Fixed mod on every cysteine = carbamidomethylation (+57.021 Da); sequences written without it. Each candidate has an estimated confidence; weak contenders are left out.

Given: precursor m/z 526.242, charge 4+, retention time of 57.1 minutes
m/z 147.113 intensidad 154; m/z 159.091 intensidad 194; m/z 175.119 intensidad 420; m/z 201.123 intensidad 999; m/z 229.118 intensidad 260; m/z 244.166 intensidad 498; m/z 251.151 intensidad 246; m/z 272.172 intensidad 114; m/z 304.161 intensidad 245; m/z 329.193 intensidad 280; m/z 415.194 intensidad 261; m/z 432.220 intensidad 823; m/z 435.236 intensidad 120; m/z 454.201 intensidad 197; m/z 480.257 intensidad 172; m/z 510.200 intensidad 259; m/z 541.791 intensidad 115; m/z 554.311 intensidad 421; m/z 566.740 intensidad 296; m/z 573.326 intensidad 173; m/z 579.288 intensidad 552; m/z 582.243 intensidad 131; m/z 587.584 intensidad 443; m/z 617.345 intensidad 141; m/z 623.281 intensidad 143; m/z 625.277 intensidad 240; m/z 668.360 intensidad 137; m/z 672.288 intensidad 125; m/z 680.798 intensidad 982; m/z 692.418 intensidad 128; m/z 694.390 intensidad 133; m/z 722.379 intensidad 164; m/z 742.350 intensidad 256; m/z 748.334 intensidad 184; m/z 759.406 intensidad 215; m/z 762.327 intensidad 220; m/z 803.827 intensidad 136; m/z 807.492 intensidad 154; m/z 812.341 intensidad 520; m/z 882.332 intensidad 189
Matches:
1. DLLHNEDRHDDYFQER (near certain, 99%)
PTMs: none
Intensity explained: 62%
Bond coverage: 9 of 15
From protein: Cleavage and polyadenylation specificity factor subunit 7 (CPSF7, Q8N684)
Residues: 440-455
Marked peaks: 175.119 y1, 201.123 a2, 229.118 b2, 251.151 int(LH), 304.161 y2, 415.194 y3-NH3, 432.220 y3, 454.201 b11 3+, 579.288 y4, 587.584 y13 3+, 623.281 b10 2+, 625.277 y14 3+, 672.288 b11-NH3 2+, 680.798 b11 2+, 742.350 y5, 762.327 b12 2+, 803.827 y12-NH3 2+, 812.341 y12 2+

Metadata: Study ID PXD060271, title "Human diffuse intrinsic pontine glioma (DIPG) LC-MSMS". Sample species: Homo sapiens. Digested with trypsin. These are HCD spectra acquired on Q Exactive HF.